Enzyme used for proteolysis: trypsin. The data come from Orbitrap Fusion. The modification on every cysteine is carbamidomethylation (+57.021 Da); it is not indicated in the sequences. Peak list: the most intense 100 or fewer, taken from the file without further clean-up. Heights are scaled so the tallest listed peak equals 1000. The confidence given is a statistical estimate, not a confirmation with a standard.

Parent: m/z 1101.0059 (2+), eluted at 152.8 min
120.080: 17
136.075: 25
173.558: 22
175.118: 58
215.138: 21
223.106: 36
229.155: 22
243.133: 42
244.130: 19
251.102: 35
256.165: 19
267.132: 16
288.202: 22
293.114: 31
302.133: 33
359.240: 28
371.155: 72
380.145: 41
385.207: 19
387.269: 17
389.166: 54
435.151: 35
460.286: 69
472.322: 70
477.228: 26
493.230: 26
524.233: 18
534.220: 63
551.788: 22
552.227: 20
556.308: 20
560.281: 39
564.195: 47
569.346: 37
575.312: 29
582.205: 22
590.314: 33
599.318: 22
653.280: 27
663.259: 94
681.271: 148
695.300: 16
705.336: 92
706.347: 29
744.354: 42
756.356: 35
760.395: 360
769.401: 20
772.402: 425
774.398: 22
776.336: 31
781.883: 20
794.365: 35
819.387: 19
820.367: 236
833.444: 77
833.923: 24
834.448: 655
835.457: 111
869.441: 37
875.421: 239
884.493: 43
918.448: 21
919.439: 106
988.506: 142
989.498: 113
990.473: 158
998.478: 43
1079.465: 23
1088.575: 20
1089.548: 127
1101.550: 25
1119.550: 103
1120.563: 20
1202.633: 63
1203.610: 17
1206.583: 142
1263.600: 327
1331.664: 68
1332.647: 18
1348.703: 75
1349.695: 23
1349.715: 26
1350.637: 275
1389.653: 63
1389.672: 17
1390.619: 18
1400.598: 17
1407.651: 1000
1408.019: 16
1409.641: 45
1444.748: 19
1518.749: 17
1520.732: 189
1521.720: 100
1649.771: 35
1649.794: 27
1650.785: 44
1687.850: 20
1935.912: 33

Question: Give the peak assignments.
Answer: y1 = 175.118, y2 = 288.202, y3 = 359.240, y4 = 460.286, y5 = 575.312, y7 = 760.395, y8 = 875.421, y9 = 988.506, y10 = 1119.550, y10(2+) = 560.281, y11 = 1206.583, y12 = 1263.600, y13 = 1350.637, y14 = 1407.651, y15 = 1520.732, y16 = 1649.771, b3 = 302.133, b4 = 389.166, b5 = 552.227, b6 = 681.271, b7 = 794.365, y14-H2O = 1389.653, y14-NH3 = 1390.619, b4-H2O = 371.155, b5-H2O = 534.220, b6-H2O = 663.259, b7-H2O = 776.336, a5 = 524.233, a6 = 653.280, int(EI-CO) = 215.138, int(SY-CO) = 223.106, int(EI) = 243.133, int(SY) = 251.102, int(YE) = 293.114, int(SYE) = 380.145, int(SYEI) = 493.230, immonium Y = 136.075, y10 13C = 1120.563, y16 13C = 1650.785

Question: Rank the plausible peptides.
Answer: SDVSYEIGSGSMLDGQDTALR
P(correct): 0.99

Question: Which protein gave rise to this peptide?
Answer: Trigger factor (tig, A0A2I1HZC6), residues 188 to 208.

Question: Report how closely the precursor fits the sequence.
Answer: theoretical_mz=1101.0050; error=+0.8 ppm.

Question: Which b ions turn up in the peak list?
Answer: b3, b4, b5, b6 and b7.

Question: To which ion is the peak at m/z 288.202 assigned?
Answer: The signal at m/z 288.202 is annotated y2: the last 2 residues (LR), charge 1+.